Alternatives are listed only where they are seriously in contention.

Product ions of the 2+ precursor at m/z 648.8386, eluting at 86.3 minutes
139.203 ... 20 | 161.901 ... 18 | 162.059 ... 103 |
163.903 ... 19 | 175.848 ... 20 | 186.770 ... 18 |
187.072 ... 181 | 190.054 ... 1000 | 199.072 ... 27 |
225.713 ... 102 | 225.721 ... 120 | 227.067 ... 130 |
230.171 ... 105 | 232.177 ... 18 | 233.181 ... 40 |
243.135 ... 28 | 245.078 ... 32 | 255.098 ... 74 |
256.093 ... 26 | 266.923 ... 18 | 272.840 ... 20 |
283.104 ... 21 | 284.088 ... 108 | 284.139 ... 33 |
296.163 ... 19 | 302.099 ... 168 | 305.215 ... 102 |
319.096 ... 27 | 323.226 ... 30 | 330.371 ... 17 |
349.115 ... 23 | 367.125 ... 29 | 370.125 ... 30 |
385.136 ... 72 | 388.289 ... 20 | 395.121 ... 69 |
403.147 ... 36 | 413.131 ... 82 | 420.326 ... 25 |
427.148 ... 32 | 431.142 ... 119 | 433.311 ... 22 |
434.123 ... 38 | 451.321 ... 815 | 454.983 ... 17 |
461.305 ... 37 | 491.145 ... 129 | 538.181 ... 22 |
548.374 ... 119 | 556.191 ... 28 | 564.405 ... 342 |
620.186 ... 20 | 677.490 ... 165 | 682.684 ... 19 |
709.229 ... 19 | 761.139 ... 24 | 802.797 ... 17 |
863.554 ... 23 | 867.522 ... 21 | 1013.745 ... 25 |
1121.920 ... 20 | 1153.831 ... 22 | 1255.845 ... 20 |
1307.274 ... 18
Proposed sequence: [Acetyl]-M[Oxidation]EDGELIK[TMTpro]
Probability correct: 99%
Formula: C49[13C]7H94N10[15N]2O20S | Calculated mass: 1295.6604 Da | Share of listed intensity explained: 72% | Protein: Translation initiation factor eIF2B subunit alpha (Eif2b1, Q64270) | Position in protein: 1-8 | Neutral mass: 1295.663 Da | Order taken from the database: none
Peak assignments:
- 451.321: y1
- 564.405: y2
- 677.490: y3
- 863.554: y5
- 190.054: b1
- 319.096: b2
- 434.123: b3
- 491.145: b4
- 620.186: b5
- 433.311: y1-18
- 255.098: b2-64
- 370.125: b3-64
- 427.148: b4-64
- 556.191: b5-64
- 162.059: a1
- 187.072: int GE
- 227.067: int ED-18
- 243.135: int EL
- 245.078: int ED
- 284.088: int EDG-18
- 302.099: int EDG
- 431.142: int EDGE
- 305.215: intact tag

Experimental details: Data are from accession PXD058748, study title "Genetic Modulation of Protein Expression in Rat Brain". Species: Rattus norvegicus. The sample: material: whole brain. Protein cleavage by trypsin. Instrument: Orbitrap Fusion, HCD.